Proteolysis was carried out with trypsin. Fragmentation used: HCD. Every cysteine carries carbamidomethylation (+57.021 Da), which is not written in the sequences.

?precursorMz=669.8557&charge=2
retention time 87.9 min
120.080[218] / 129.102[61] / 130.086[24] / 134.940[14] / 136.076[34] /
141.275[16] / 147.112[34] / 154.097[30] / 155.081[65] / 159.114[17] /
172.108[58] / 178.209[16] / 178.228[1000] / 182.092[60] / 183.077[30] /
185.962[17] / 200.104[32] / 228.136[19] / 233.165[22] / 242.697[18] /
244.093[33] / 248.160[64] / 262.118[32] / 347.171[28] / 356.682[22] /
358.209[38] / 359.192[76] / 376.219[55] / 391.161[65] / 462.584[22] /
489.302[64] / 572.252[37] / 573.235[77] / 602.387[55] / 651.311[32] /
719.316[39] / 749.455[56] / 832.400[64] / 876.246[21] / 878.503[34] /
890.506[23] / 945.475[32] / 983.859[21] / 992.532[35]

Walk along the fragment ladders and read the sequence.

With m/z 669.8557 and charge 2+, the precursor has a neutral mass of 1337.697 Da.

y-ion ladder, read starting at the C-terminus, from H2O plus a proton (19.018):
y1 147.112: +128.094 = K
y2 248.160: +101.048 = T
y3 376.219: +128.059 = Q
y4 489.302: +113.083 = L/I
y5 602.387: +113.085 = L/I
y6 749.455: +147.068 = F
y7 878.503: +129.048 = E
y8 992.532: +114.029 = N
Beyond the last y ion, up to the whole peptide (MH+): 346.17 = an unresolved gap

From a start of one proton (1.007), the b ions read from the N-terminal end:
b2 200.104: +199.097 = a gap that may be A + Q (this step gives no order)
b3 347.171: +147.067 = F

Putting the steps together: [199.097]FNEFLLQTK. This is not a full sequence. Mass does not tell L from I, so L stands for either.

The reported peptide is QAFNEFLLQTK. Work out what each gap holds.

199.097 Da is QA, whose residues add up to 199.096.
Whole peptide: calculated 1337.698 Da, measured 1337.697.

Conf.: very strong
Annotation:
147.112,y1
248.160,y2
376.219,y3
489.302,y4
602.387,y5
749.455,y6
878.503,y7
992.532,y8
200.104,b2
347.171,b3
129.102,y1-18
130.086,y1-17
358.209,y3-18
359.192,y3-17
182.092,b2-18
183.077,b2-17
572.252,b5-18
573.235,b5-17
719.316,b6-18
832.400,b7-18
945.475,b8-18
172.108,a2
244.093,int NE
262.118,int FN
391.161,int FNE
120.080,imm. F